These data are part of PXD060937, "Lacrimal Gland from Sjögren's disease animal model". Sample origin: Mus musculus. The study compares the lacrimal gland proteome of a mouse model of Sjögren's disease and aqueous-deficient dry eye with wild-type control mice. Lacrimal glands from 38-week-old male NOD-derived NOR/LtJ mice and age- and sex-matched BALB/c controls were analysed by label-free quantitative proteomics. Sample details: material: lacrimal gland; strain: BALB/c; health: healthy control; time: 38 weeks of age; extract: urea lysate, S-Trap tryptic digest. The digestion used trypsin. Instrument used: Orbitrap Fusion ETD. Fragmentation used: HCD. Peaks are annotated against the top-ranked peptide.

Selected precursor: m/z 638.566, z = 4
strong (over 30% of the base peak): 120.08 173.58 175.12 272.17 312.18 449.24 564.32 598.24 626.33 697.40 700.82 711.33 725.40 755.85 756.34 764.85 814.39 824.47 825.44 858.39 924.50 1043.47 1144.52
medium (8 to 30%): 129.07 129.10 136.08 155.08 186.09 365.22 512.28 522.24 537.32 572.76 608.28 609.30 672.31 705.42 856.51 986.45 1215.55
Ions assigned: 175.12 -> y1 +R; 312.18 -> y2 +H; 449.24 -> y3 +H; 598.24 -> y4 +C[+45.9877]; 711.33 -> y5 +L; 858.39 -> y6 +F; 986.45 -> y7 +Q; 1043.47 -> y8 +G; 522.24 -> y8++; 1144.52 -> y9 +T; 572.76 -> y9++; 1215.55 -> y10 +A; 608.28 -> y10++; 672.31 -> y12++ +GA; 700.82 -> y13++ +G; 764.85 -> y14++ +Q; 814.39 -> y15++ +V; 129.07 -> b2 +AG; 564.32 -> b7; 924.50 -> b10 +FNV; 755.85 -> y14-H2O++; 756.34 -> y14-NH3++; 155.08 -> int(PG); 186.09 -> int(QG); 365.22 -> int(PPGL); 626.33 -> int(PPGLFN); 120.08 -> F immonium
ID: AGAPPGLFNVVQGGAATGQFLC[+45.9877]HHR (0.99)
Modifications: methylthio (MMTS) blocking on C22
Chemical formula: C112H171N35O30S2
Intensity explained: 71%
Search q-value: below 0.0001
Protein's organism: Mus musculus
Measured neutral mass: 2550.235 Da